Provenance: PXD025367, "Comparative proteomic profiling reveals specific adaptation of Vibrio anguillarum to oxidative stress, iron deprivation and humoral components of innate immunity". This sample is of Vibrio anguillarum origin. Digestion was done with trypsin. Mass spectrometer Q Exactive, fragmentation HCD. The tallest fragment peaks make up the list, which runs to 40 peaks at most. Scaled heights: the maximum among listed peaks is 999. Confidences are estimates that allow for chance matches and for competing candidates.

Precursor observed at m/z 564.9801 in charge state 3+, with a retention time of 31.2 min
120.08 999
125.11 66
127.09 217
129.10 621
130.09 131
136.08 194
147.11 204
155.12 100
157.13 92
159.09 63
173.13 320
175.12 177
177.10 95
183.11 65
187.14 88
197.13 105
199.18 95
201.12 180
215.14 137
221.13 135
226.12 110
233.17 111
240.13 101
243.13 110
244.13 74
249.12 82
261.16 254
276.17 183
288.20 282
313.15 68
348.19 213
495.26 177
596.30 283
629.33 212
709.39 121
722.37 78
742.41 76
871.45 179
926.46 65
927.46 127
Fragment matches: 147.11 [y1 +K] | 261.16 [y2 +N] | 348.19 [y3 +S] | 495.26 [y4 +F] | 596.30 [y5 +T] | 709.39 [y6 +L] | 629.33 [b6] | 742.41 [b7 +L] | 871.45 [b8 +E] | 129.10 [y1-H2O] | 130.09 [y1-NH3] | 244.13 [y2-NH3] | 187.14 [LT-CO internal] | 197.13 [LT-H2O internal] | 215.14 [LT internal] | 221.13 [TF-CO internal] | 243.13 [LE internal] | 249.12 [TF internal] | 120.08 [F immonium]
Candidate: KSVDQALEILTFSNK (high, 99%)
Molecular formula: C75H125N19O25; Monoisotopic mass: 1691.9094 Da; Explained intensity: 60%; Backbone bonds with an ion: 9 of 14; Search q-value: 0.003; Species: Vibrio anguillarum; Measured neutral mass: 1691.918 Da; Cleavage: one end was not made by the enzyme; Order taken from the database: K1-A6